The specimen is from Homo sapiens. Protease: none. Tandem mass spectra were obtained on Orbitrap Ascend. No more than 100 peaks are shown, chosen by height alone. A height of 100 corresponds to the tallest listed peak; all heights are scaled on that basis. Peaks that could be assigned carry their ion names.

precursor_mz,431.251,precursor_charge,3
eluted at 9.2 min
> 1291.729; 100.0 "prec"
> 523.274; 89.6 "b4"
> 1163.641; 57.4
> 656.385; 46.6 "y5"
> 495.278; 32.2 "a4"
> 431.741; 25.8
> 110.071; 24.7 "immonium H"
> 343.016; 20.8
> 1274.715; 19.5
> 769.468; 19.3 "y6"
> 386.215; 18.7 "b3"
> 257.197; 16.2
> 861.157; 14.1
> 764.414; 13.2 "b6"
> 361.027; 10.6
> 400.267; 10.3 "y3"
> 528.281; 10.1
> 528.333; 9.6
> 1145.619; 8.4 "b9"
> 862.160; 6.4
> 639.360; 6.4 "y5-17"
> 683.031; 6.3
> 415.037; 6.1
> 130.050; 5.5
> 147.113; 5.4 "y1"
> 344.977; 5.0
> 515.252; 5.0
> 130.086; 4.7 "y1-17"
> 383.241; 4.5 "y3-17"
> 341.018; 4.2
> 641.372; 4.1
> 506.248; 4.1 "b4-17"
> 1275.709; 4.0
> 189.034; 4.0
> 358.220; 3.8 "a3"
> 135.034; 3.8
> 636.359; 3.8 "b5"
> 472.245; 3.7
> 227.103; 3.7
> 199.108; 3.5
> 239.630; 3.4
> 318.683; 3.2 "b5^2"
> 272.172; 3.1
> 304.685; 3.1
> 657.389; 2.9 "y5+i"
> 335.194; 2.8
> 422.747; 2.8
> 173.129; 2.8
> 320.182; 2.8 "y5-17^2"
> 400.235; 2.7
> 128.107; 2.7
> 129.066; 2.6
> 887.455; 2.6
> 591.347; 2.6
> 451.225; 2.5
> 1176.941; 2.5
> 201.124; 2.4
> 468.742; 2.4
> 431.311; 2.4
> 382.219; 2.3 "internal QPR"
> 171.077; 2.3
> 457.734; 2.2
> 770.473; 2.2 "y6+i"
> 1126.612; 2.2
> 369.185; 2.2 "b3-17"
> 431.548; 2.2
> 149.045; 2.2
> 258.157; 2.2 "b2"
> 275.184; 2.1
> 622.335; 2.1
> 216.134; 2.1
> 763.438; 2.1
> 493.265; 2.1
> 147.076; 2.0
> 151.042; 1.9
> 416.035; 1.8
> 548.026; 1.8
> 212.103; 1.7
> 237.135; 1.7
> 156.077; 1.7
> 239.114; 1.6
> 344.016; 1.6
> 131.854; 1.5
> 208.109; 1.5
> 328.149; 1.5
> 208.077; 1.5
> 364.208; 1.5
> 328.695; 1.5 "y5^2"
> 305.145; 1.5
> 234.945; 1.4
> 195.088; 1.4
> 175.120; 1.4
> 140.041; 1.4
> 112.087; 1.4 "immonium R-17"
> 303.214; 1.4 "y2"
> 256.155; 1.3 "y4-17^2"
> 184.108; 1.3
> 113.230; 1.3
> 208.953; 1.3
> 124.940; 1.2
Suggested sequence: RTQHIQQPRK
Match probability: 0.99
Formula: C54H94N22O15; Calculated mass: 1290.7269 Da; Explained intensity: 54%; Bond coverage: 8 of 9; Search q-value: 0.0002; Source protein: Death-associated protein 1 (DAP, P51397); Location: 93-102; Organism: Homo sapiens